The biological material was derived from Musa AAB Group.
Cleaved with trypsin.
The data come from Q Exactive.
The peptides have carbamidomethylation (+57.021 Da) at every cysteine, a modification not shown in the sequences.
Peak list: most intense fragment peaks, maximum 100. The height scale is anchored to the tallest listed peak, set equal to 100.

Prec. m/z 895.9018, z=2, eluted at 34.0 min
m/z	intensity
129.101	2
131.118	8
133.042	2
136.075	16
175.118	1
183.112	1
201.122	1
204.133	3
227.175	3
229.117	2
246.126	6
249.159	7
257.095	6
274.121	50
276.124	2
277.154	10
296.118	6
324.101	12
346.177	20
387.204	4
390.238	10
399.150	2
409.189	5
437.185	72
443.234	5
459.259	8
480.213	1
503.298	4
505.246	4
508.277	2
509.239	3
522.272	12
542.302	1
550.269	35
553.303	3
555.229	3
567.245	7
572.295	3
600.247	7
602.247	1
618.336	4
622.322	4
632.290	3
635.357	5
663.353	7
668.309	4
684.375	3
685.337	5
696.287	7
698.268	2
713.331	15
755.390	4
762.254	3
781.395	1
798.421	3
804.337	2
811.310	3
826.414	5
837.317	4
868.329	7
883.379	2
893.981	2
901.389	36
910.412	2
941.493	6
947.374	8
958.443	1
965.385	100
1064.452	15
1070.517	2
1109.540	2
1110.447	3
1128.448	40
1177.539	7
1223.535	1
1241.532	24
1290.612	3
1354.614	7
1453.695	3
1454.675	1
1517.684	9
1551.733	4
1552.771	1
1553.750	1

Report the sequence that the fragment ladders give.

The precursor has m/z 895.9018 and charge 2+, which gives a neutral mass of 1789.789 Da.

y series (read from the C-terminus; start 19.018, water plus a proton):
y2 204.133: +185.115 = possibly G + K (order not shown)
y4 480.213: +276.080 = possibly E + M(+15.99) (order not shown)
y5 567.245: +87.032 = S
y6 696.287: +129.042 = E
y7 811.310: +115.023 = D
y8 868.329: +57.019 = G
y9 965.385: +97.056 = P
y10 1128.448: +163.063 = Y
y11 1241.532: +113.084 = L/I
y12 1354.614: +113.082 = L/I
y13 1517.684: +163.070 = Y
The last y ion falls 273.11 short of MH+, which corresponds to possibly C(+57.02) + L/I, or S + W (order not shown)

Reading the b ions from the N-terminus, with a proton (1.007) as the start:
b2 274.121: +273.114 = possibly C(+57.02) + L/I, or S + W (order not shown)
b3 437.185: +163.064 = Y
b4 550.269: +113.084 = L/I
b5 663.353: +113.084 = L/I
b6 826.414: +163.061 = Y

What the steps support is [273.114 Da]YLLYPGDES[276.080 Da][185.115 Da]; they leave the rest open. Any L could be I.

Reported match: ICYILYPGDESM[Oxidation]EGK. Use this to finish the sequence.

The gap of 273.114 is IC[Carbamidomethyl], calculated 273.115.
The gap of 276.080 is M[Oxidation]E, calculated 276.078.
The gap of 185.115 is GK, calculated 185.116.
Whole peptide: calculated 1789.790 Da, measured 1789.789.

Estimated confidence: high
Peaks accounted for: 204.13: y2+; 480.21: y4+; 567.25: y5+; 696.29: y6+; 811.31: y7+; 868.33: y8+; 965.39: y9+; 1128.45: y10+; 1241.53: y11+; 1354.61: y12+; 1517.68: y13+; 274.12: b2+; 437.19: b3+; 550.27: b4+; 663.35: b5+; 826.41: b6+; 129.10: y1-H2O+; 632.29: y6-CH4SO+; 804.34: y8-CH4SO+; 901.39: y9-CH4SO+; 947.37: y9-H2O+; 1064.45: y10-CH4SO+; 1110.45: y10-H2O+; 1177.54: y11-CH4SO+; 1290.61: y12-CH4SO+; 246.13: a2+; 409.19: a3+; 522.27: a4+; 635.36: a5+; 798.42: a6+; 227.18: int. IL; 249.16: int. YI-CO; 277.15: int. YI; 324.10: int. CY; 390.24: int. YIL; 399.15: int. PGDE; 553.30: int. YILY; 133.04: imm(C(cam)); 136.08: imm(Y)